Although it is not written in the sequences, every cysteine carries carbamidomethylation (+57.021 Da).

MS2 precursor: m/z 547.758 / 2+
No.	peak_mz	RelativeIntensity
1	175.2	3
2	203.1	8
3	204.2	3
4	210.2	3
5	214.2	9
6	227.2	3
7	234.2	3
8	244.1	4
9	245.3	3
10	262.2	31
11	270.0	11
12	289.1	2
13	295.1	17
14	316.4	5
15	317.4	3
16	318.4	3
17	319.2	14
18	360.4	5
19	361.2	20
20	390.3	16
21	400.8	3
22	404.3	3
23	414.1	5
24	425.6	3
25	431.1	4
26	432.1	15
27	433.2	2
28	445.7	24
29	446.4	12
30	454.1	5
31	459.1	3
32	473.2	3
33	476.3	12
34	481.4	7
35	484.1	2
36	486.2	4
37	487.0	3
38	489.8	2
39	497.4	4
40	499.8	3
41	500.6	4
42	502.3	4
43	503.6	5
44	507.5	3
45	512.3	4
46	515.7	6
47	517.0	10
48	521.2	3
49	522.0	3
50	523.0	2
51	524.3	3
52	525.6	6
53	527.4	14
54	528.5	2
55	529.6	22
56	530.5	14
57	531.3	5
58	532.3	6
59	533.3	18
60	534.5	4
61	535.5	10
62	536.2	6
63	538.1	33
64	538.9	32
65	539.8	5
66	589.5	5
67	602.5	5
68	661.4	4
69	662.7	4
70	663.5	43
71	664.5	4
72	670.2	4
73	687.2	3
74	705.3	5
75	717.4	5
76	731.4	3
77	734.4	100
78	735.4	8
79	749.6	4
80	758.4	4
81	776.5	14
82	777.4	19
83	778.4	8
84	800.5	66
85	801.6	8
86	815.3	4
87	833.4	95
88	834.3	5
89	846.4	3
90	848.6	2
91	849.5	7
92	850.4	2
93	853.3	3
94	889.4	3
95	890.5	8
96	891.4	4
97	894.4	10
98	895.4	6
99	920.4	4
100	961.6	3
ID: TCVALCAGSR [very high]
Formula: C42H75N15O15S2
Calculated monoisotopic mass: 1093.5008 Da
Matched intensity: 43%
Cleavages seen: 5 of 9
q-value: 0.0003
Precursor neutral mass: 1093.501 Da
Marked peaks: 175.2 y1, 319.2 y3, 390.3 y4, 663.5 y6, 734.4 y7, 361.2 b3, 705.3 b6, 776.5 b7, 920.4 b9, 532.3 y5-H2O, 533.3 y5-NH3, 717.4 y7-NH3, 414.1 b4-H2O, 527.4 b5-H2O, 758.4 b7-H2O, 234.2 a2, 404.3 a4, 262.2 y2 or b2, 833.4 y8 or b8, 528.5 b5-H2O iso1, 534.5 y5-NH3 iso1, 664.5 y6 iso1, 735.4 y7 iso1

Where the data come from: The sample under study is from Verticillium longisporum. Sample details: strain: Vl43; material: culture supernatant (exoproteome); medium: simulated xylem medium; time: 4 days in test medium after 4 days pre-culture. Digestion: trypsin. The instrument was LTQ Orbitrap Velos, and the fragmentation method was CID. Fragment masses are of low resolution, good to about 0.5 m/z.